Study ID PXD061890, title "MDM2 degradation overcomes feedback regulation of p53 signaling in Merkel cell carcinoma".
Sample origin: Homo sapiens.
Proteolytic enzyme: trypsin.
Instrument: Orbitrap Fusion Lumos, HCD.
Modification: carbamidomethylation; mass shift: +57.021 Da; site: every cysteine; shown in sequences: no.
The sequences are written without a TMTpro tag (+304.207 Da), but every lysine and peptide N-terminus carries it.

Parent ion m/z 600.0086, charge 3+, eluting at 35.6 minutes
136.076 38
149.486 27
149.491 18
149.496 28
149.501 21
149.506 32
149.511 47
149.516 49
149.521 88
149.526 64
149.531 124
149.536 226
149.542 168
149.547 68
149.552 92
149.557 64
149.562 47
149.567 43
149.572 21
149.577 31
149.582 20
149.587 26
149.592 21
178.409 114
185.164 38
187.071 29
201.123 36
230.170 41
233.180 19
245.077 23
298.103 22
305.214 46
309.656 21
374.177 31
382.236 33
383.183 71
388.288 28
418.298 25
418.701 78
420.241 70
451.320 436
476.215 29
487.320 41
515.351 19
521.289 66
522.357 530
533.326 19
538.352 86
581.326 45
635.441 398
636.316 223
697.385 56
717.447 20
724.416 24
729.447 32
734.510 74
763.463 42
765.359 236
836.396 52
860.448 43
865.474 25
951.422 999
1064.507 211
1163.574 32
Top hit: DTDEADLVLAK - 0.99
PTMs: only the fixed ones
Precursor error: +1.3 ppm
Cleavages seen: 10 of 10
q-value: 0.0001
From protein: Chromobox protein homolog 5 (CBX5, P45973)
Location: 144-154
Species: Homo sapiens
Residues the ladder does not order: none
Ions assigned: int AD = 187.071, int DE = 245.077, intact tag = 305.214, b_1 = 420.241, y_1 = 451.320, b_2 = 521.289, y_2 = 522.357, y_3 = 635.441, b_3 = 636.316, y_4 = 734.510, b_4 = 765.359, b_5 = 836.396, b_6 = 951.422, b_7 = 1064.507, b_8 = 1163.574